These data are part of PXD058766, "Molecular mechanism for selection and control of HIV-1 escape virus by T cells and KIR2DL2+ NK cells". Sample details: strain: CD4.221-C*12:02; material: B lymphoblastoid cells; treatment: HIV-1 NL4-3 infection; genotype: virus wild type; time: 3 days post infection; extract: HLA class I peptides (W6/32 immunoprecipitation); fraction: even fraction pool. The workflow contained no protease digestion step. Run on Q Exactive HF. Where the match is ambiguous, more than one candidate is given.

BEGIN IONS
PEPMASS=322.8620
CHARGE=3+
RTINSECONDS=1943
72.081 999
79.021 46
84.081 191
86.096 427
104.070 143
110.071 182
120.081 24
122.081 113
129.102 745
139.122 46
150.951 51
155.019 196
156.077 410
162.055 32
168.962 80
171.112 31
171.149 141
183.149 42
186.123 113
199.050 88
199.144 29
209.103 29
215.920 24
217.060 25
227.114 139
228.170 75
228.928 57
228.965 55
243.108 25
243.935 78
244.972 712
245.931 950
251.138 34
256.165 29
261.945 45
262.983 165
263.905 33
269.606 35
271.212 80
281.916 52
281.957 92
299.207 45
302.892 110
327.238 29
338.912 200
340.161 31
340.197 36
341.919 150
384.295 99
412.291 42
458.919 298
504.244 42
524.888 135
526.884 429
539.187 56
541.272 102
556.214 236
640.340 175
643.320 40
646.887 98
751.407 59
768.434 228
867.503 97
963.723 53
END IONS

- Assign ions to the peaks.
    72.081 immonium V
  84.081 immonium K-NH3
  86.096 immonium L/I
  110.071 immonium H
  156.077 y1
  171.149 a2
  199.144 b2
  209.103 y2-H2O
  227.114 y2
  327.238 b3
  340.197 y3
  541.272 y5
  640.340 y6
  751.407 y7-NH3
  768.434 y7
  867.503 y8

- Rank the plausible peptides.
  - VVKVSNIAH: 99%

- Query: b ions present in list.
  b2 and b3.

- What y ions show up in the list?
  y1, y2, y3, y5, y6, y7 and y8.